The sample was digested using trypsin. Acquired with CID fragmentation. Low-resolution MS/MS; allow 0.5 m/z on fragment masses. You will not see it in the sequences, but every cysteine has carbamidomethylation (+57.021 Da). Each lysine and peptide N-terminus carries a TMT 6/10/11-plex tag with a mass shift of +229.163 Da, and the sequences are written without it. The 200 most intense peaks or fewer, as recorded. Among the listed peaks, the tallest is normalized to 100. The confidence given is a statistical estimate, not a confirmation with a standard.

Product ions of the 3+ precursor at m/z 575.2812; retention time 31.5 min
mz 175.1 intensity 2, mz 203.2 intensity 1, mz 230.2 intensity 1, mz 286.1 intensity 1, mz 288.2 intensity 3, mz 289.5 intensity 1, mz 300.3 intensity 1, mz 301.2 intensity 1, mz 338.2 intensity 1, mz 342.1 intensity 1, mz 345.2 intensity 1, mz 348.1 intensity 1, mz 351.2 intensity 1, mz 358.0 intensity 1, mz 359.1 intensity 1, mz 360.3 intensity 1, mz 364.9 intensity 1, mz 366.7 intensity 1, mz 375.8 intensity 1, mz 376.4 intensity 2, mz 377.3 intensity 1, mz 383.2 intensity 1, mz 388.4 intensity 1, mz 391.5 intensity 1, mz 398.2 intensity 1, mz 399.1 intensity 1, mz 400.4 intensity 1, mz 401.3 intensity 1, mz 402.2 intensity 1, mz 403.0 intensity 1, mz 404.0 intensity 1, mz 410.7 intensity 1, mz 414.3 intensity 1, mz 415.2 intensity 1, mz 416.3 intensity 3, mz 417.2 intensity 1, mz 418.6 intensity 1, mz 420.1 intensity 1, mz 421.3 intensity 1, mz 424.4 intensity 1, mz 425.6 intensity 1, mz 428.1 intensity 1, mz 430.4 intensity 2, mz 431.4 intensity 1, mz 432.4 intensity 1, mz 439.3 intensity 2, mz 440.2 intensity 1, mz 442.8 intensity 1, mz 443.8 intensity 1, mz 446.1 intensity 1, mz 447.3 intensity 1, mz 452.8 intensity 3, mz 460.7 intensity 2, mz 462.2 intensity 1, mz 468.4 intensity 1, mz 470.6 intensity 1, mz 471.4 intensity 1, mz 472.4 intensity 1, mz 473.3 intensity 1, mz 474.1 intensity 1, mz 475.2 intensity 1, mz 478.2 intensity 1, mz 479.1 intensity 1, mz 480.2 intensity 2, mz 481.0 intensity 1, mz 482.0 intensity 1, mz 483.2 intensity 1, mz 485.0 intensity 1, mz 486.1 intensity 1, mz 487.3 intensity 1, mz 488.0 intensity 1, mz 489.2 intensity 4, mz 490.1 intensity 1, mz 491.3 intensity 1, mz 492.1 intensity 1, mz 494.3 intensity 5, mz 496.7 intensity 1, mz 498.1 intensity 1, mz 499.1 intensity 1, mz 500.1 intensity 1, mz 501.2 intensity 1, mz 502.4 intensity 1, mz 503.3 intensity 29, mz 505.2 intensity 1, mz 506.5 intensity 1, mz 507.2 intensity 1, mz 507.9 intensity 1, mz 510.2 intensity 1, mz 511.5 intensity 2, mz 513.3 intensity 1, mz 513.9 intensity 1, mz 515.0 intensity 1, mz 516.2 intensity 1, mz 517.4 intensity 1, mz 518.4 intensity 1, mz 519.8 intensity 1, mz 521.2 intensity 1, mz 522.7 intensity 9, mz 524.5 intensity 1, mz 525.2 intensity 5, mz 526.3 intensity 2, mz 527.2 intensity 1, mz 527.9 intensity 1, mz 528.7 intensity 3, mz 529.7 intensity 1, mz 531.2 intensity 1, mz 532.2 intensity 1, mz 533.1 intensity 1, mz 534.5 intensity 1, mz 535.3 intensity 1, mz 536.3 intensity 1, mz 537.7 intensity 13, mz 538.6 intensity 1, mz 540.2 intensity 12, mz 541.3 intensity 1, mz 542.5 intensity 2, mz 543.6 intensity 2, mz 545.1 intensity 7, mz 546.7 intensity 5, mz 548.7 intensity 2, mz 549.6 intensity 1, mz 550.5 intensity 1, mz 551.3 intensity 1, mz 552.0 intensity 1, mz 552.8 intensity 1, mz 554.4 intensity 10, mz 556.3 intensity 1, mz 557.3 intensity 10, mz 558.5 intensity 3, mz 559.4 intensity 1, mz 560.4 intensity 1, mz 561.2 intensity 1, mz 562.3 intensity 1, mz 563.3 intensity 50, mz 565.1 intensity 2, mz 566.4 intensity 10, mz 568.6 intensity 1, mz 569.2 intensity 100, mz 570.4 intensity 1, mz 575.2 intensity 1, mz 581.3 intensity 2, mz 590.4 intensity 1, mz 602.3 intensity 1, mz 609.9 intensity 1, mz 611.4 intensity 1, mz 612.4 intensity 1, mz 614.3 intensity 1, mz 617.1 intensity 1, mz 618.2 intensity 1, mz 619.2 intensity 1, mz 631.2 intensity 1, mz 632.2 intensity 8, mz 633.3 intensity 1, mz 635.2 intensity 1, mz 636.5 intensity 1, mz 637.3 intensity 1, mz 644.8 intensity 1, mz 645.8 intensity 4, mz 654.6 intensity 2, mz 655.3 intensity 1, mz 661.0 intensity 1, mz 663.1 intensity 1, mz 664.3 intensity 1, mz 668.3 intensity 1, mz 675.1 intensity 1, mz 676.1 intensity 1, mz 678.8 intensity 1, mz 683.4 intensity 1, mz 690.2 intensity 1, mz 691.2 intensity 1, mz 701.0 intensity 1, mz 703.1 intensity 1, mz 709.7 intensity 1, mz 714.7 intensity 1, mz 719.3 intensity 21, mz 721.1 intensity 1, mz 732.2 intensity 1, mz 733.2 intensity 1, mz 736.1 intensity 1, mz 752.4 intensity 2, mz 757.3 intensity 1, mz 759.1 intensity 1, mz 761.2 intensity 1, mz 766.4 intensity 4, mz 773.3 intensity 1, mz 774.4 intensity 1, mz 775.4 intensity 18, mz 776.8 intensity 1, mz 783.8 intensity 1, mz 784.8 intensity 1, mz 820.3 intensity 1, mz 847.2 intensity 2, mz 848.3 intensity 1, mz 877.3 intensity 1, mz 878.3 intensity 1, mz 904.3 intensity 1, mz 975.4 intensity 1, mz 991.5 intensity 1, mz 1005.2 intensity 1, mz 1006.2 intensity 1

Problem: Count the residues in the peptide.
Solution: Length: 15 residues.

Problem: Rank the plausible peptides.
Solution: ATTDGGDGTSSEQIR [0.99]

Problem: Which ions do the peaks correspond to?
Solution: prec-H2O³⁺ 569.2, b3 or b9²⁺ 503.3, y6 719.3, b14²⁺ 775.4, b10-H2O²⁺ 537.7, y5 632.2, b10²⁺ 546.7, b9-H2O²⁺ 494.3, y10²⁺ 525.2, b12-H2O²⁺ 645.8, b14-H2O²⁺ 766.4, b8²⁺ 452.8, y3 416.3, y2 288.2, y8²⁺ 439.3, y1 175.1, b11-H2O²⁺ 581.3, b7 847.2, y5 13C 633.3, b7 13C 848.3, y3 13C 417.2